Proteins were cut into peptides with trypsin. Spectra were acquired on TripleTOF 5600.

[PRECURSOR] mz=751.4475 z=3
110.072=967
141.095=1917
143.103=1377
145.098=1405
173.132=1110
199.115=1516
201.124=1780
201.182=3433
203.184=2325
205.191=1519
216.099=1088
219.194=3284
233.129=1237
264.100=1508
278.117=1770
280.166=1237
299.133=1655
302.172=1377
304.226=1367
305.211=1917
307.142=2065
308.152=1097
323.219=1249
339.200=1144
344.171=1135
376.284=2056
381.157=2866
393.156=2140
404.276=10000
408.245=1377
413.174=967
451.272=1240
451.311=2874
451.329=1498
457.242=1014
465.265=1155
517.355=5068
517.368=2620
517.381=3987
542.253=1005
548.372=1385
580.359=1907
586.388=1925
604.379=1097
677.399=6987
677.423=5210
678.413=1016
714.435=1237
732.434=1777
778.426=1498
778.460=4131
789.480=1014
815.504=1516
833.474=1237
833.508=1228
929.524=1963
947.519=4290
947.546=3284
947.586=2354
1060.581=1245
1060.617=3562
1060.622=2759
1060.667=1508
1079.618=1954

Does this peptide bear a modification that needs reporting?
Yes, it has an iTRAQ 8-plex tag on the N-terminus and an iTRAQ 8-plex tag on K15.

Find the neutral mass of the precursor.
2251.321 Da [(m/z − 1.00728) × 3].

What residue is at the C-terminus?
Lysine (K).

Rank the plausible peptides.
(itraq8)-VISQTNLITTVTPEK(itraq8)
Match probability: 99%

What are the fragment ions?
302.172 int. TTV | 305.211 whole tag | 376.284 a(1) | 404.276 b(1) | 451.311 y(1) | 457.242 int. QTNL | 517.368 b(2) | 580.359 y(2) | 586.388 b(3)-H2O | 677.423 y(3) | 714.435 b(4)-H2O | 778.460 y(4) | 815.504 b(5)-H2O | 833.508 b(5) | 929.524 b(6)-H2O | 947.546 b(6) | 1060.622 b(7) | 1079.618 y(7)

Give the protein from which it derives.
Erythrocyte membrane protein band 4.1-like 3 (Epb41l3, A6KF70), residues 479 to 493 (not unique: other genes encoding it, 2).

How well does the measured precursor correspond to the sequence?
Since the calculated m/z is 751.4489, the error works out to -1.9 ppm.

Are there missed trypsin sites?
Zero missed sites.

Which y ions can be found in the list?
y1, y2, y3, y4 and y7.